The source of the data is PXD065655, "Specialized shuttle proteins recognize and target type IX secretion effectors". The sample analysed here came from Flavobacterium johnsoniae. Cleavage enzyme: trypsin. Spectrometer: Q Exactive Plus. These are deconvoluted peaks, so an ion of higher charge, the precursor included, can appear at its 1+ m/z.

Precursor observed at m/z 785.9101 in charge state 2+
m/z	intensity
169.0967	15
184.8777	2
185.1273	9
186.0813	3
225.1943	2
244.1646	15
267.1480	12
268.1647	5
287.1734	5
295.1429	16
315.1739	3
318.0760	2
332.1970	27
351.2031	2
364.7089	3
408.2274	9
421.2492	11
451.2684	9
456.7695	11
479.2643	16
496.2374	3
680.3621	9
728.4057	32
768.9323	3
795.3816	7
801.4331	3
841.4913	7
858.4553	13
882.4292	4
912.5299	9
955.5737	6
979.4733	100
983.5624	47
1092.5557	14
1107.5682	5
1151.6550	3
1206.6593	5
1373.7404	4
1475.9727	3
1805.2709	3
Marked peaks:
ion	m/z
b2	185.1273
int. FF-CO	267.1480
int. FF	295.1429
b3	332.1970
int. IFF	408.2274
a4	451.2684
b4	479.2643
y4	496.2374
y6	680.3621
y7	795.3816
y8	882.4292
y9	979.4733
y10	1092.5557
Top hit: AIFFLPSN(+0.98)LAYGEK
Estimated confidence: 99%
Mods: deamidation on N8
Chemical formula: C76H111N15O21
Calculated mass: 1569.8079 Da
Mass error: -1.4 ppm
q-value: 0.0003
Measured neutral mass: 1569.806 Da
Order taken from the database: A1-I2, L9-A10, Y11-K14